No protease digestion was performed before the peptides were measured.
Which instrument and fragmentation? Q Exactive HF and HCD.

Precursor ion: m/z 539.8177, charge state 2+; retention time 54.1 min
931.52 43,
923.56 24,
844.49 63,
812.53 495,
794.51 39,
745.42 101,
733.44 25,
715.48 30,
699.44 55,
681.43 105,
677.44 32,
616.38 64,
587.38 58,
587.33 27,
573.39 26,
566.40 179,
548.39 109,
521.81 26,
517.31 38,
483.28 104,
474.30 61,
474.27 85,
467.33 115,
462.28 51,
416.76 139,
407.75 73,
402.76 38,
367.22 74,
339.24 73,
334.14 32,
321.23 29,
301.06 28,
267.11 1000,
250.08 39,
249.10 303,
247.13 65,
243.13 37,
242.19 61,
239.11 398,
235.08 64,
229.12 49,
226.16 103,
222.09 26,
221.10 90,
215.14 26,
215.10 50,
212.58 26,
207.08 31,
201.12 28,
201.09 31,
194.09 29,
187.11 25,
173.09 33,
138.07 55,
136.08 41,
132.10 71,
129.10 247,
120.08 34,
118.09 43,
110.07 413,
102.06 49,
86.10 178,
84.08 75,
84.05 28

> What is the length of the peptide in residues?
9 residues long.

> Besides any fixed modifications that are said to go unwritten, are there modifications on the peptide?
No modifications to list.

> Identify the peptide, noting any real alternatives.
HEPKLKVDL
P(correct): 99%
Alternative assignments: -

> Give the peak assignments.
84.05 → Imm-E-H2O
84.08 → Imm-K-NH3
86.10 → Imm-L/I
102.06 → Imm-E
110.07 → Imm-H
132.10 → y1
187.11 → int. VD-CO
215.10 → int. VD
226.16 → int. PK
229.12 → y2-H2O
239.11 → a2
242.19 → int. KL
247.13 → y2
249.10 → b2-H2O
267.11 → b2
339.24 → int. PKL
367.22 → b6++
407.75 → b7-H2O++
416.76 → b7++
462.28 → y8-H2O++
467.33 → int. PKLK
474.27 → b8++
474.30 → y4
566.40 → int. PKLKV
587.33 → b5-H2O
587.38 → y5
681.43 → int. PKLKVD
715.48 → y6
733.44 → b6
794.51 → y7-H2O
812.53 → y7
923.56 → y8-H2O

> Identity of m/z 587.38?
The peak at m/z 587.38 is assigned to y5, which represents the last 5 residues (LKVDL), charge 1+.